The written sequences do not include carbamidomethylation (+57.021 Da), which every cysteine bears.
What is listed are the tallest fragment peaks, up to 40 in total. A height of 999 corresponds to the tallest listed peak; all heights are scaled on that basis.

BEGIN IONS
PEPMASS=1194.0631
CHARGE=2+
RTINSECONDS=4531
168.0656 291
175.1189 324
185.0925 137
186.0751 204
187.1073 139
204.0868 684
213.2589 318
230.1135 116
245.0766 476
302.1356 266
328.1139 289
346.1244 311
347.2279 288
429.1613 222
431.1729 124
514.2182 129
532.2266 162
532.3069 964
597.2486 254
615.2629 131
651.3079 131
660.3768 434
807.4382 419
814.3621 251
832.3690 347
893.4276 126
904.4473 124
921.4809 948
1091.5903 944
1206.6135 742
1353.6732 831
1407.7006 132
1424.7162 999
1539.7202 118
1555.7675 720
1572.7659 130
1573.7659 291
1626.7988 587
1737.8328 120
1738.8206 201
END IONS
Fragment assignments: 1424.7162 is y13, 532.3069 is y5, 921.4809 is y8, 1091.5903 is y10, 1353.6732 is y12, 1206.6135 is y11, 1555.7675 is y14, 1626.7988 is y15, 245.0766 is int(DE), 660.3768 is y6, 807.4382 is y7, 832.3690 is b8, 346.1244 is int(DET), 328.1139 is int(DET-H2O), 347.2279 is y3, 302.1356 is b3, 814.3621 is b8-H2O, 532.2266 is b5, 187.1073 is b2, 1407.7006 is y13-NH3, 615.2629 is b6-H2O, 514.2182 is b5-H2O, 431.1729 is b4, 904.4473 is y8-NH3, 1737.8328 is y16-NH3, 230.1135 is int(TQ)
Potential peptides:
* SVDETTQAMAFDGINFQGQSLK - 0.99
Modified residues: none; Molecular formula: C102H159N27O37S; Monoisotopic mass: 2386.1111 Da; Error: +0.2 ppm; Bonds covered: 15 of 21; Source protein: Splicing factor U2AF subunit (DPMN_024274, A0A9D4RC58); Precursor neutral mass: 2386.112 Da; Residues the ladder does not order: S1-V2, T6-Q7, G13-I14, G18-Q19, S20-K22

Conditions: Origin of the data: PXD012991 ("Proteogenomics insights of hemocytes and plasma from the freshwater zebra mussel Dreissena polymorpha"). Biological source: Dreissena polymorpha. For digestion, trypsin was used. Acquisition was done on Q Exactive.